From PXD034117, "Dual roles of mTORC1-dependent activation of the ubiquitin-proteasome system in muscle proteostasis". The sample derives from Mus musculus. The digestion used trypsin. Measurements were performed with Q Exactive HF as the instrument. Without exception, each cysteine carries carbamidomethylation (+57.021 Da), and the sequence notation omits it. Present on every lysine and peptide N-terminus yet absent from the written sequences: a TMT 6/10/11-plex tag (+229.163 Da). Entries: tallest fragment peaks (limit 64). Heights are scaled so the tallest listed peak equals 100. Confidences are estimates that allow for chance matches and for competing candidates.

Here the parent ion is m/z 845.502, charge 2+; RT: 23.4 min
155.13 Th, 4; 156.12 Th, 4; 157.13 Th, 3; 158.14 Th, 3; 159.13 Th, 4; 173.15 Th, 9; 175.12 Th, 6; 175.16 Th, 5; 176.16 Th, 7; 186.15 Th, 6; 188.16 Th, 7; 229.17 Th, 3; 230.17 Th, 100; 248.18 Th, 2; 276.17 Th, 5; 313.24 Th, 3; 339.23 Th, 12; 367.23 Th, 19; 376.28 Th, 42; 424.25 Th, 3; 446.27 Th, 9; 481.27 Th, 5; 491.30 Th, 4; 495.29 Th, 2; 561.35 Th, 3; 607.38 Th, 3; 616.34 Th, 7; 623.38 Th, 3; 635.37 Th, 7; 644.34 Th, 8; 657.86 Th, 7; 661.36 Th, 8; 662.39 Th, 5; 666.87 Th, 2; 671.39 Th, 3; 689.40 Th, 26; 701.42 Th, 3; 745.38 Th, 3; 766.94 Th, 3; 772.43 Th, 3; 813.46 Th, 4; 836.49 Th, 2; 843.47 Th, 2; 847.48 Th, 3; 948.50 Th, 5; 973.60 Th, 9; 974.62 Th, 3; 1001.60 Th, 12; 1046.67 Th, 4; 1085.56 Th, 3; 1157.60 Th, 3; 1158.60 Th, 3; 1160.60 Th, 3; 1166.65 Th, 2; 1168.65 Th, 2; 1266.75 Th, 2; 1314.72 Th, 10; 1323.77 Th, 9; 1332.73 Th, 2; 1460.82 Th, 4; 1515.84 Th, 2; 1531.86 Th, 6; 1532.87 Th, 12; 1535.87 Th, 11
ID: HGGYKPTDK
Match probability: 0.99
Lower-ranked matches: none close
Calculated mass: 1688.9818 Da | Explained intensity: 62% | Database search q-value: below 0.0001 | From protein: Creatine kinase M-type (Ckm, P07310) | Location: 97-105 | Species: Mus musculus | Measured neutral mass: 1688.989 Da | Stretches of unproven order: P6-T7
Peak assignments:
155.13 Th, 4 ?; 156.12 Th, 4 ?; 157.13 Th, 3 ?; 158.14 Th, 3 ?; 159.13 Th, 4 ?; 173.15 Th, 9 ?; 175.12 Th, 6 ?; 175.16 Th, 5 ?; 176.16 Th, 7 ?; 186.15 Th, 6 ?; 188.16 Th, 7 ?; 229.17 Th, 3 ?; 230.17 Th, 100 tag ion; 248.18 Th, 2 ?; 276.17 Th, 5 ?; 313.24 Th, 3 ?; 339.23 Th, 12 a1; 367.23 Th, 19 b1; 376.28 Th, 42 y1; 424.25 Th, 3 b2; 446.27 Th, 9 ?; 481.27 Th, 5 b3; 491.30 Th, 4 y2; 495.29 Th, 2 ?; 561.35 Th, 3 ?; 607.38 Th, 3 ?; 616.34 Th, 7 a4; 623.38 Th, 3 ?; 635.37 Th, 7 internal-GGYK; 644.34 Th, 8 b4; 657.86 Th, 7 b8^2; 661.36 Th, 8 ?; 662.39 Th, 5 y8^2; 666.87 Th, 2 ?; 671.39 Th, 3 y4-H2O; 689.40 Th, 26 y4; 701.42 Th, 3 ?; 745.38 Th, 3 ?; 766.94 Th, 3 ?; 772.43 Th, 3 ?; 813.46 Th, 4 ?; 836.49 Th, 2 precursor-H2O^2; 843.47 Th, 2 ?; 847.48 Th, 3 ?; 948.50 Th, 5 ?; 973.60 Th, 9 a5; 974.62 Th, 3 ?; 1001.60 Th, 12 b5; 1046.67 Th, 4 y5; 1085.56 Th, 3 ?; 1157.60 Th, 3 ?; 1158.60 Th, 3 ?; 1160.60 Th, 3 ?; 1166.65 Th, 2 ?; 1168.65 Th, 2 ?; 1266.75 Th, 2 y7; 1314.72 Th, 10 b8; 1323.77 Th, 9 y8; 1332.73 Th, 2 ?; 1460.82 Th, 4 ?; 1515.84 Th, 2 ?; 1531.86 Th, 6 ?; 1532.87 Th, 12 ?; 1535.87 Th, 11 ?